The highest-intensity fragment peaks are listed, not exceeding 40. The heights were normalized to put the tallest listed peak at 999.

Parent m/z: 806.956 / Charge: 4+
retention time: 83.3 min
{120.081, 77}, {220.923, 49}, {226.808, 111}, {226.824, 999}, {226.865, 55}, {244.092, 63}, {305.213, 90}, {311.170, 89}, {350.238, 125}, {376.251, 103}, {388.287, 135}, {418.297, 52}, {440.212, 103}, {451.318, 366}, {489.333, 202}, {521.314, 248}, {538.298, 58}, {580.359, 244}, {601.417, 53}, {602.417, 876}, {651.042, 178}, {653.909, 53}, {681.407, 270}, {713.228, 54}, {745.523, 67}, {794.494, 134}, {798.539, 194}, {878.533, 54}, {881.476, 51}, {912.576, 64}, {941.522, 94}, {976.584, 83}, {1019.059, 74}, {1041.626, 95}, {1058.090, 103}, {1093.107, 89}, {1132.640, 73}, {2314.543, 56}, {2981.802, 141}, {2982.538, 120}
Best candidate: [TMTpro]-AILPVNEFSENK[TMTpro]YAVM[Oxidation]LTEK[TMTpro] (99%)
Modifications: a TMTpro tag on the N-terminus, a TMTpro tag on K12, oxidation on M16 and a TMTpro tag on K20
Explained intensity: 53%
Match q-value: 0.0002
Protein match: DNA gyrase subunit A (gyrA, Q6MRR7)
Measured neutral mass: 3223.795 Da
Fragment assignments: 451.318 -> y(1) | 580.359 -> y(2) | 681.407 -> y(3) | 794.494 -> y(4) | 941.522 -> y(5) | 1019.059 -> y(12)²⁺ | 376.251 -> b(1) | 489.333 -> b(2) | 602.417 -> b(3) | 798.539 -> b(5) | 912.576 -> b(6) | 1041.626 -> b(7) | 1093.107 -> b(14)²⁺ | 244.092 -> int. NE | 311.170 -> int. PVN | 440.212 -> int. PVNE | 120.081 -> F immonium | 305.213 -> whole tag

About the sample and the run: The analysed material came from Bdellovibrio bacteriovorus HD100. Conditions of this sample: strain: HD100 and K-12 MG1655; material: cell pellet; genotype: wild type; medium: Ca/HEPES buffer. Peptides were generated by digestion with trypsin. Data acquired on Orbitrap Fusion Lumos.